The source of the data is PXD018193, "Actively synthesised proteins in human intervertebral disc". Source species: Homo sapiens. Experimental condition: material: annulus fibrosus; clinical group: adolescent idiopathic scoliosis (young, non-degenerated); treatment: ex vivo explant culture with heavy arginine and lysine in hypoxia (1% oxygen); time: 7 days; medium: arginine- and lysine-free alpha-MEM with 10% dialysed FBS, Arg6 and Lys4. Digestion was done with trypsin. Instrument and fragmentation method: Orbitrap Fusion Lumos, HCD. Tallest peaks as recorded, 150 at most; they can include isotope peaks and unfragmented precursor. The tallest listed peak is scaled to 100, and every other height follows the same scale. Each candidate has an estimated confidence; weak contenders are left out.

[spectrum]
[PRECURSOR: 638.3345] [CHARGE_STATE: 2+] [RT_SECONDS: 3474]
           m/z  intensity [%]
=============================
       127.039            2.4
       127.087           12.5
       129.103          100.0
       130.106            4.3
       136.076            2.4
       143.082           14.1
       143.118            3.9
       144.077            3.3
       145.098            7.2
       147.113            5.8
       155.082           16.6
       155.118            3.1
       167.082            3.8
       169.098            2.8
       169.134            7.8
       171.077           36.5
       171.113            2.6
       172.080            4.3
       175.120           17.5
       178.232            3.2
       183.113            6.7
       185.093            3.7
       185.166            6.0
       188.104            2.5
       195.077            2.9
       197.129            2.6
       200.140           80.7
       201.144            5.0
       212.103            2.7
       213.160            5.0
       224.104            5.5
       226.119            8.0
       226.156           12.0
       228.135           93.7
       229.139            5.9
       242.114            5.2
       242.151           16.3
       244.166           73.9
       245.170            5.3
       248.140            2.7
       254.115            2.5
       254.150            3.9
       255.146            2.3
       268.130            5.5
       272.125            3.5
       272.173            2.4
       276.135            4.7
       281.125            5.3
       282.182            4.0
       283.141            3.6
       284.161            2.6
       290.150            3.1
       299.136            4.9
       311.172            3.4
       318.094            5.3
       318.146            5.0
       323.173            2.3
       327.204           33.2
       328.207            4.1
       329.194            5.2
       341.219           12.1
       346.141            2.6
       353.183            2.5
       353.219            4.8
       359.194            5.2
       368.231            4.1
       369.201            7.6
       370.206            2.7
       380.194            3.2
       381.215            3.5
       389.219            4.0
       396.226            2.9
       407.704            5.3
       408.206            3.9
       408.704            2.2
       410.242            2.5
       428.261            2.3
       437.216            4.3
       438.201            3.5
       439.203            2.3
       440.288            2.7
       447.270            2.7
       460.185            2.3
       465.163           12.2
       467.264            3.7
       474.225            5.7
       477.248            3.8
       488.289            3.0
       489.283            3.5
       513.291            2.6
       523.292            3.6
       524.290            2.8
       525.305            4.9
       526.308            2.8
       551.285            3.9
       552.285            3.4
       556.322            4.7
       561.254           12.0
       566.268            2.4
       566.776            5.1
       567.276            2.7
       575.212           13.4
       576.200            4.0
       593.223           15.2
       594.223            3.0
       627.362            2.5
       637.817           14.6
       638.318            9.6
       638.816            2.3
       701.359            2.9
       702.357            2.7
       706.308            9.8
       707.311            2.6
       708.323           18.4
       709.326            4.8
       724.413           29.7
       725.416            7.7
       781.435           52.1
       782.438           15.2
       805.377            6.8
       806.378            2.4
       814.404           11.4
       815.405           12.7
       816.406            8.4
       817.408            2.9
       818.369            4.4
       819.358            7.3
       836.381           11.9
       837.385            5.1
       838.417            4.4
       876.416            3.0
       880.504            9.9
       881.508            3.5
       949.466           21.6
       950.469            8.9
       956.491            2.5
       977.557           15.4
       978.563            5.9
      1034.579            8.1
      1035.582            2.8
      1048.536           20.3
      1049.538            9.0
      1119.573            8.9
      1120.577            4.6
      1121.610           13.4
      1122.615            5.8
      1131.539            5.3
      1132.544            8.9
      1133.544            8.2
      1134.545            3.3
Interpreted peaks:
- a1, 129.103
- b2, 228.135
- a2, 200.140
- y2, 244.166
- b3, 327.204
- y8, 949.466
- y9, 1048.536
- y6, 708.323
- int. IQ, 242.151
- int. FSDD, 465.163
- int. VIQ, 341.219
- y5, 561.254
- y2-H2O, 226.156
- y7, 836.381
- y9+i, 1049.538
- y8+i, 950.469
- y10, 1119.573
- y7-NH3, 819.358
- int. VI-CO, 185.166
- b2+i, 229.139
- y1, 147.113
- y4, 474.225
- y2+i, 245.170
- int. SDD, 318.094
- y3, 359.194
- y7+i, 837.385
- int. VI, 213.160
- a2+i, 201.144
- y6+i, 709.326
- int. QF, 276.135
- y10+i, 1120.577
- y7-H2O, 818.369
- a1+i, 130.106
- b3+i, 328.207
- int. IQF, 389.219
- y10-H2O^2, 551.285
- int. AV-CO, 143.118
- y5-H2O^2, 272.125
- int. VIQF, 488.289
- int. QF-CO, 248.140
- b4, 440.288
- int. AV, 171.113
Proposed peptide: [Carbamidomethyl]-VAVIQFSDDPK (confidence 85%) or none of these (confidence 15%)
Modifications: carbamidomethylation on the N-terminus
Molecular formula: C57H90N14O19
Calculated monoisotopic mass: 1274.6507 Da
Error: +3.0 ppm
Backbone bonds with an ion: 10 of 10
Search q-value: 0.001
Residues the ladder does not order: none